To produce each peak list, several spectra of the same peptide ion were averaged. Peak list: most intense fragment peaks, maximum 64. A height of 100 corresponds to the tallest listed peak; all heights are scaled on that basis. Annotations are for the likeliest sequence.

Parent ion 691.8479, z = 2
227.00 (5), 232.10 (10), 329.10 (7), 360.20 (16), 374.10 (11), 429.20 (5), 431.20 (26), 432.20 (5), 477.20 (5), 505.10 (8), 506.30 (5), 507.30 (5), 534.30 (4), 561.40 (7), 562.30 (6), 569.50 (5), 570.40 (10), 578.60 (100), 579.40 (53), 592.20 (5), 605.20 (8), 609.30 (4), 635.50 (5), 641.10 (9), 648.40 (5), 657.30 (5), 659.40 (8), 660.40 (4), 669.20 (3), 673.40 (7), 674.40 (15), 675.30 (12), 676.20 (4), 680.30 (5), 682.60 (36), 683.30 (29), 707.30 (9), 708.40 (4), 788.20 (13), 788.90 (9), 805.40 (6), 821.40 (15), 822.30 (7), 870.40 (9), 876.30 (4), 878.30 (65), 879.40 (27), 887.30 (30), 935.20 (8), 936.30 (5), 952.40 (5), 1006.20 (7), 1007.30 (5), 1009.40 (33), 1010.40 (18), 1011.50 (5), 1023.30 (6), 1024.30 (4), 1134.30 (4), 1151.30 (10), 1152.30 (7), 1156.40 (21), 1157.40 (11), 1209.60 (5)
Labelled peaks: 227.00 = b2, 232.10 = y2, 360.20 = y3, 374.10 = b3, 431.20 = y4, 432.20 = y4 M+1, 477.20 = a4, 505.10 = b4, 534.30 = a5, 578.60 = y10(2+) or y5, 635.50 = y11(2+), 648.40 = a6, 659.40 = b6-NH3, 660.40 = b6-NH3 M+1, 682.60 = p-H2O(2+), 707.30 = y6, 708.40 = y6 M+1, 788.20 = b7-NH3, 805.40 = b7, 821.40 = y7, 822.30 = y7 M+1, 878.30 = y8, 879.40 = y8 M+1, 952.40 = b8, 1009.40 = y9, 1010.40 = y9 M+1, 1023.30 = b9, 1024.30 = b9 M+1, 1151.30 = b10, 1152.30 = b10 M+1, 1156.40 = y10, 1157.40 = y10 M+1
Proposed sequence: LLFMGNEFAQGR
Posterior probability: 99%
Modifications: none
Elemental formula: C62H95N17O17S
Source protein: 1,4-alpha-glucan branching enzyme GlgB (glgB, P07762)
Residues: 565-576
Organism: Escherichia coli

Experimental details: The origin of the sample is Escherichia coli. Fragmentation | CID. Fragment masses are of low resolution, good to about 0.5 m/z.